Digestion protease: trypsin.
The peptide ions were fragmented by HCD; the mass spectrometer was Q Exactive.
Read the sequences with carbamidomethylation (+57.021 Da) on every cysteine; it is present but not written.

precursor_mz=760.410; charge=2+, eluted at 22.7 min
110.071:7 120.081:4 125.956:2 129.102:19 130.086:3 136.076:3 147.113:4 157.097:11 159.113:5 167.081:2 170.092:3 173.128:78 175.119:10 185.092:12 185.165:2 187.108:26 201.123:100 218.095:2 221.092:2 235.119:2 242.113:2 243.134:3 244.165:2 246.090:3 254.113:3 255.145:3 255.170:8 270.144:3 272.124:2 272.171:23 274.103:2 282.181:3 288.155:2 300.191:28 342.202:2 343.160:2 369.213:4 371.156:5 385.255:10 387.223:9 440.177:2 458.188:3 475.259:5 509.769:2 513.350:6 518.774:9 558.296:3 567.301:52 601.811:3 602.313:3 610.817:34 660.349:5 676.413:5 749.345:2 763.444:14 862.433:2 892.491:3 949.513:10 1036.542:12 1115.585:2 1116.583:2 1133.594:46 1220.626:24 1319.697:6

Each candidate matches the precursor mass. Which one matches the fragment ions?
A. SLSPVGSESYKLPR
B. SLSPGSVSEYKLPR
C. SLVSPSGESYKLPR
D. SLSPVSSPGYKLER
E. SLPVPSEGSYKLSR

Candidate C: SLVSPSGESYKLPR.

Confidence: high, 99%
Identified fragments: 175.119 y(1) +R | 272.171 y(2) +P | 385.255 y(3) +L | 513.350 y(4) +K | 676.413 y(5) +Y | 763.444 y(6) +S | 892.491 y(7) +E | 949.513 y(8) +G | 475.259 y(8) 2+ | 1036.542 y(9) +S | 518.774 y(9) 2+ | 1133.594 y(10) +P | 567.301 y(10) 2+ | 1220.626 y(11) +S | 610.817 y(11) 2+ | 1319.697 y(12) +V | 660.349 y(12) 2+ | 201.123 b(2) +SL | 300.191 b(3) +V | 387.223 b(4) +S | 255.145 y(2)-NH3 | 509.769 y(9)-H2O 2+ | 1115.585 y(10)-H2O | 558.296 y(10)-H2O 2+ | 601.811 y(11)-H2O 2+ | 282.181 b(3)-H2O | 369.213 b(4)-H2O | 173.128 a(2) | 157.097 internal SP-CO | 159.113 internal VS-CO | 167.081 internal SP-H2O | 185.092 internal SP | 187.108 internal VS | 242.113 internal PSG | 254.113 internal SPS-H2O | 272.124 internal SPS | 274.103 internal SGE | 371.156 internal PSGE | 458.188 internal PSGES | 136.076 Y immonium | 602.313 y(11)-H2O 2+ iso1 | 1116.583 y(10)-H2O iso1